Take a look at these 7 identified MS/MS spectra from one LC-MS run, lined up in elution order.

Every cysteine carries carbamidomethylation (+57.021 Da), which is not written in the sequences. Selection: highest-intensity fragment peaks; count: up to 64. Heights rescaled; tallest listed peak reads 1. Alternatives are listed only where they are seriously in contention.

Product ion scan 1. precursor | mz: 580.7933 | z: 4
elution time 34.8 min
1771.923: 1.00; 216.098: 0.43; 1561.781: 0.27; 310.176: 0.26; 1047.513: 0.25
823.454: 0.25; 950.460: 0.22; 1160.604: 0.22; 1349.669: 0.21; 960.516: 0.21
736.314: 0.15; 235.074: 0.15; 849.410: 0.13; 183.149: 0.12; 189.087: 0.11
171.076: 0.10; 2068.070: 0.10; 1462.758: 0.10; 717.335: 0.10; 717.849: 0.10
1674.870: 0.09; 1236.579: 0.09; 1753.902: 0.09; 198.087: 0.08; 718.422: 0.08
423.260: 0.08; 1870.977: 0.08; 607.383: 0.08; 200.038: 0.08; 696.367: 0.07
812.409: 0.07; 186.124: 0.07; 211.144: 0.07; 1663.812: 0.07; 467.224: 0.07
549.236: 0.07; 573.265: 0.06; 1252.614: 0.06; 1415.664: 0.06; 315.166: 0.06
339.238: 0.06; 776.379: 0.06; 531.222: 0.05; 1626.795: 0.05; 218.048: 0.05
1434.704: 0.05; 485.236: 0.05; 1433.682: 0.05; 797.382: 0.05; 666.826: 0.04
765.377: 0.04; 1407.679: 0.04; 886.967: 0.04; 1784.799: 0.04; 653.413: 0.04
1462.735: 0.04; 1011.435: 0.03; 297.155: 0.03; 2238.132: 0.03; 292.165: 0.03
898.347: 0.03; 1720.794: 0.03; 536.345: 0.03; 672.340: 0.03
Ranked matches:
1) SM[+15.9949]TNVPLKTDQEHSEALLYK | confident
Molecular formula: C100H162N26O35S
Intensity explained: 59%
Species: Sordaria macrospora
Peak annotations: 310.176 y2; 423.260 y3; 536.345 y4; 607.383 y5; 823.454 y7; 960.516 y8; 666.826 y11 2+; 1433.682 y12; 1561.781 y13; 1674.870 y14; 1771.923 y15; 1870.977 y16; 235.074 b2; 549.236 b5; 1784.799 b16; 292.165 y2-H2O; 718.422 y6-H2O; 1415.664 y12-H2O; 1753.902 y15-H2O; 2068.070 y18-H2O; 171.076 b2-CH4SO; 485.236 b5-CH4SO; 531.222 b5-H2O; 183.149 int(PL-CO); 198.087 int(TN-H2O); 211.144 int(PL); 216.098 int(TN); 297.155 int(TNV-H2O); 315.166 int(TNV); 339.238 int(PLK)

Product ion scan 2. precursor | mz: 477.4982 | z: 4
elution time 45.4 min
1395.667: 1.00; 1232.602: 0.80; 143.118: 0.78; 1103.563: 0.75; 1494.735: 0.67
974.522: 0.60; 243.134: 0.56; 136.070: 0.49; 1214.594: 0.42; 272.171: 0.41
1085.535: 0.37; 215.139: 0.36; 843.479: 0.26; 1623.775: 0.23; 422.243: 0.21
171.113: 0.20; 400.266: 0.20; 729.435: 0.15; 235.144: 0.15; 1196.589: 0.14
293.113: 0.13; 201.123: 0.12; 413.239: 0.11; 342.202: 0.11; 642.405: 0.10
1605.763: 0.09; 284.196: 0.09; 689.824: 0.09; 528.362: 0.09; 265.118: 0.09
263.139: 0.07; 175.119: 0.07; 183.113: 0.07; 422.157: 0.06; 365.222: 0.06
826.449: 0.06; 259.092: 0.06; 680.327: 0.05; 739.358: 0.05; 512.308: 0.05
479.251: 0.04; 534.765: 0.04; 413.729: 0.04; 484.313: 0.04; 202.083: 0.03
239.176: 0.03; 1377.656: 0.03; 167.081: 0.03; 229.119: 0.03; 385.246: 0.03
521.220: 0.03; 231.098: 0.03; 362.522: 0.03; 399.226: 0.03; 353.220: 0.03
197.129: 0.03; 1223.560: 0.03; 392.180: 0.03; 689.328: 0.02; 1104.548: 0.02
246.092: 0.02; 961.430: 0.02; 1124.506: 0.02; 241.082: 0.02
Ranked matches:
1) GLLEVYEEMNSNKKPR | confident
Molecular formula: C82H135N23O27S
Intensity explained: 87%
Species: Sordaria macrospora
Peak annotations: 175.119 y1; 272.171 y2; 400.266 y3; 528.362 y4; 642.405 y5; 729.435 y6; 365.222 y6 2+; 843.479 y7; 422.243 y7 2+; 974.522 y8; 1103.563 y9; 1232.602 y10; 1395.667 y11; 1494.735 y12; 1623.775 y13; 171.113 b2; 284.196 b3; 413.239 b4; 512.308 b5; 826.449 y7-NH3; 413.729 y7-NH3 2+; 479.251 y8-NH3 2+; 1214.594 y10-H2O; 1377.656 y11-H2O; 689.328 y11-H2O 2+; 689.824 y11-NH3 2+; 739.358 y12-NH3 2+; 1605.763 y13-H2O; 143.118 a2; 385.246 a4; 484.313 a5; 201.123 int(EV-CO); 202.083 int(NS); 215.139 int(LE-CO); 229.119 int(EV); 231.098 int(EE-CO); 235.144 int(VY-CO); 241.082 int(EE-H2O); 243.134 int(LE); 246.092 int(MN); 259.092 int(EE); 263.139 int(VY); 265.118 int(YE-CO); 293.113 int(YE); 342.202 int(LEV); 392.180 int(EVY); 422.157 int(YEE); 521.220 int(EVYE)

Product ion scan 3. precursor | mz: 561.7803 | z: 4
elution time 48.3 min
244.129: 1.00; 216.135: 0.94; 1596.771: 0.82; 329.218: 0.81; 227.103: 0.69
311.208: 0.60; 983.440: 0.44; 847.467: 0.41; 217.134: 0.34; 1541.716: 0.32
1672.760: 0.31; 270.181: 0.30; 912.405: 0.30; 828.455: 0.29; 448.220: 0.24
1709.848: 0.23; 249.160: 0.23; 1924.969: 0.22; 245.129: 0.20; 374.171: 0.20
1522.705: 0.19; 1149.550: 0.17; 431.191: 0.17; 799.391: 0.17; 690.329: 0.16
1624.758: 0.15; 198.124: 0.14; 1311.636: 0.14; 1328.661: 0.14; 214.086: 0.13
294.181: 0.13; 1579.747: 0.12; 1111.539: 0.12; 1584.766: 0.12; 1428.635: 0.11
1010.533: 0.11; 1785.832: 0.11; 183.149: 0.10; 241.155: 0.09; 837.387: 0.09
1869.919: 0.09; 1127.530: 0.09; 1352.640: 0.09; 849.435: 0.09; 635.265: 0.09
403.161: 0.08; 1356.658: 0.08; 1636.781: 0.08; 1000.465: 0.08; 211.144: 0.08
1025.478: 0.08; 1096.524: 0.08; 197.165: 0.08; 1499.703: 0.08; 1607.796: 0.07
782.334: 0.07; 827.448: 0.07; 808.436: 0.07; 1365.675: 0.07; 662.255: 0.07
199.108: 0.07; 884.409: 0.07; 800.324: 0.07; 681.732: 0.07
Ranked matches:
1) SKLPFCQEHLAKPFEGMPQ | fairly confident
Molecular formula: C101H154N26O28S2
Intensity explained: 36%
Species: Sordaria macrospora
Peak annotations: 244.129 y2; 216.135 b2; 329.218 b3; 1127.530 b9; 1869.919 b16; 227.103 y2-NH3; 198.124 b2-H2O; 199.108 b2-NH3; 311.208 b3-H2O; 374.171 int(PFE); 431.191 int(PFEG)

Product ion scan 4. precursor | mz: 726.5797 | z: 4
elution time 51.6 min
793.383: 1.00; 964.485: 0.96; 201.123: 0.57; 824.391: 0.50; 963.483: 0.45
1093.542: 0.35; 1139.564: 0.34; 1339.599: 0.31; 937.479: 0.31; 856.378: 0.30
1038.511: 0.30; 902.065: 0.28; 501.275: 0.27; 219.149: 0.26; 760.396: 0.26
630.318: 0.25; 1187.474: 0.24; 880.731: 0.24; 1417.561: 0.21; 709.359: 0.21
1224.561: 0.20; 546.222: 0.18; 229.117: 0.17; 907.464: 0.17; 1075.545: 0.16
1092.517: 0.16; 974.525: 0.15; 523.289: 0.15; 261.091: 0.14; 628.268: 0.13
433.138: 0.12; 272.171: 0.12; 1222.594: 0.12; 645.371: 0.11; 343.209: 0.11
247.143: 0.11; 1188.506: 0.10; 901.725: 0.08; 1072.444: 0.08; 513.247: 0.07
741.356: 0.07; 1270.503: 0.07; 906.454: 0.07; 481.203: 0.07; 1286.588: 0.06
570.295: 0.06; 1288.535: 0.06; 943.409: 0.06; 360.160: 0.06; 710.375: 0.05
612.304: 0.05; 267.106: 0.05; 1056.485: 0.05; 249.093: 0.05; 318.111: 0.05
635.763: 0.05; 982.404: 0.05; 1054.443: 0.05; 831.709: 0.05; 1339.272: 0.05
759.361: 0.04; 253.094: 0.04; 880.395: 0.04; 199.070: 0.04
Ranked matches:
1) TVFVEHDLDSEDTEM[+15.9949]TTIDWTM[+15.9949]KK | fairly confident
Molecular formula: C124H191N29O47S2
Intensity explained: 28%
Species: Sordaria macrospora
Peak annotations: 523.289 y4; 709.359 y5; 824.391 y6; 937.479 y7; 1038.511 y8; 1139.564 y9; 570.295 y9 2+; 1286.588 y10; 901.725 y22 3+; 201.123 b2; 1056.485 b9; 645.371 y5-CH4SO; 760.396 y6-CH4SO; 974.525 y8-CH4SO; 481.203 int(VEHD)

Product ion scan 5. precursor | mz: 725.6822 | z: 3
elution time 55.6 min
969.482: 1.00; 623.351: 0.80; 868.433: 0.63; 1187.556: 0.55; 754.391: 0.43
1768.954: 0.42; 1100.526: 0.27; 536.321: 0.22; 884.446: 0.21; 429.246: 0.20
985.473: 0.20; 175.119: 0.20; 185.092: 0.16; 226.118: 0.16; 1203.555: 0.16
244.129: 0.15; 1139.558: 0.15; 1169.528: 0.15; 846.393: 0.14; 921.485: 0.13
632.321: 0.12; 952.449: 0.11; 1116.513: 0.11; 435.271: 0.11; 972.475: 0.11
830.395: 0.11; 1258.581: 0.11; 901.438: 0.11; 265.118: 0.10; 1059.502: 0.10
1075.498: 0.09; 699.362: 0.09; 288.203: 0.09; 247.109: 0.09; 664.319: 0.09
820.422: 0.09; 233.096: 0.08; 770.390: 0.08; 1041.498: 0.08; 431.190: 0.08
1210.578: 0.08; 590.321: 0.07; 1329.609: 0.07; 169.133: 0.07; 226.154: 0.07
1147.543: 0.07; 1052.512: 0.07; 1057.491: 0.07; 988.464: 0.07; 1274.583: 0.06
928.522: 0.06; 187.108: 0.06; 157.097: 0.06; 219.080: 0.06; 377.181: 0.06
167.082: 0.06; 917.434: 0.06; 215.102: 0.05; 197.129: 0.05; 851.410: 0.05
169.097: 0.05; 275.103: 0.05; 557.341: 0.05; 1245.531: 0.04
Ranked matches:
1) VDKPASTM[+15.9949]AASMTNMSTFLR | confident
Molecular formula: C90H151N25O31S3
Intensity explained: 60%
Species: Sordaria macrospora
Peak annotations: 175.119 y1; 288.203 y2; 435.271 y3; 536.321 y4; 623.351 y5; 754.391 y6; 868.433 y7; 969.482 y8; 1100.526 y9; 1187.556 y10; 1258.581 y11; 1329.609 y12; 215.102 b2; 699.362 b7; 846.393 b8; 917.434 b9; 988.464 b10; 1075.498 b11; 851.410 y7-NH3; 952.449 y8-NH3; 1169.528 y10-H2O; 1057.491 b11-H2O; 187.108 a2; 169.097 int(PA); 219.080 int(M[+15.9949]A); 226.154 int(KP); 233.096 int(MT); 244.129 int(DK)

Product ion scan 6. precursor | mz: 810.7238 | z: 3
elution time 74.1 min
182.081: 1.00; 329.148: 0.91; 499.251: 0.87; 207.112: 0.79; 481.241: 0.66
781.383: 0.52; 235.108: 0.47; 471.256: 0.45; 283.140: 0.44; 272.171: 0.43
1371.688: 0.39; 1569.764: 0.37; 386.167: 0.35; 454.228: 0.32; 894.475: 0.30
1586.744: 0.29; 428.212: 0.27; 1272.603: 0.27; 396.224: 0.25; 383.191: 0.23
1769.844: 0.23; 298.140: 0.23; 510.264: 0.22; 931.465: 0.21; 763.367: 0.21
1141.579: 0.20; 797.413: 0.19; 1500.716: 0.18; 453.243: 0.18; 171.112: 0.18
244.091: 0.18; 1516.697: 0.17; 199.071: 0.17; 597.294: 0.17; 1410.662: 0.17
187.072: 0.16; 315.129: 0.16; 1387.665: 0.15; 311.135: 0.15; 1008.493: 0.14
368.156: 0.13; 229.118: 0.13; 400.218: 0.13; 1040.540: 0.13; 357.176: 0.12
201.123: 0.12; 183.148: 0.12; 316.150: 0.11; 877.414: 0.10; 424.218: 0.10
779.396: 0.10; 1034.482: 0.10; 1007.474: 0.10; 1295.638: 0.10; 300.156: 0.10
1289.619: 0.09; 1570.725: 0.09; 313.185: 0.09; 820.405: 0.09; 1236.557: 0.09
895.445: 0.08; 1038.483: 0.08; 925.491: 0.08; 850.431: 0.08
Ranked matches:
1) LGEGAAPGQINSSLKDTM[+15.9949]VESFY | confident
Molecular formula: C105H164N26O38S
Intensity explained: 51%
Species: Sordaria macrospora
Peak annotations: 182.081 y1; 329.148 y2; 171.112 b2; 300.156 b3; 357.176 b4; 428.212 b5; 499.251 b6; 781.383 b9; 894.475 b10; 1008.493 b11; 1295.638 b14; 820.405 b17 2+; 481.241 b6-H2O; 763.367 b9-H2O; 1769.844 b18-NH3; 400.218 a5; 471.256 a6; 244.091 int(GEG); 283.140 int(PGQ); 298.140 int(VES-H2O); 315.129 int(GEGA); 316.150 int(VES); 396.224 int(PGQI); 510.264 int(PGQIN); 597.294 int(PGQINS)

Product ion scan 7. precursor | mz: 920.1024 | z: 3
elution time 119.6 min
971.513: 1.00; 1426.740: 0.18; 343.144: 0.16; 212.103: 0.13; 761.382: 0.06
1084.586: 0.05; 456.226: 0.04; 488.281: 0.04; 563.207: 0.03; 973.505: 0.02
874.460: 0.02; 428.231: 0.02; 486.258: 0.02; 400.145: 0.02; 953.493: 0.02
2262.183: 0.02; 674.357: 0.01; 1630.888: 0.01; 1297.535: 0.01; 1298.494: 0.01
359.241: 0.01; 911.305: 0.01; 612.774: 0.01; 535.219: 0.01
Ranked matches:
1) DTNSYSFMWSIPNMIPLSADEIAR | fairly confident
Molecular formula: C122H184N30O39S2
Intensity explained: 93%
Species: Sordaria macrospora
Peak annotations: 359.241 y3; 488.281 y4; 674.357 y6; 761.382 y7; 874.460 y8; 971.513 y9; 486.258 y9 2+; 1084.586 y10; 1426.740 y13; 953.493 y9-H2O; 400.145 b4-H2O; 563.207 b5-H2O; 212.103 int(PN); 343.144 int(PNM); 456.226 int(IPNM)

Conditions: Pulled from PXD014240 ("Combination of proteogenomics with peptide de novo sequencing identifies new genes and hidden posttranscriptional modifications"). organism=Sordaria macrospora. Mycelium ground in liquid nitrogen, buffer extraction, ethanol precipitation, trypsin or GluC digestion; fractionated peptides on Ultimate 3000 nanoLC with Q Exactive HF, or unfractionated on Orbitrap Fusion Lumos for label-free quantification and PRM; PEAKS searches. Recorded for this sample: strain: R19027 (wild type); genotype: wild type; genome: PRJNA391581; material: mycelium; time: 7 days; medium: BMM liquid medium; method: trypsin digestion, pH 8. Digested with trypsin.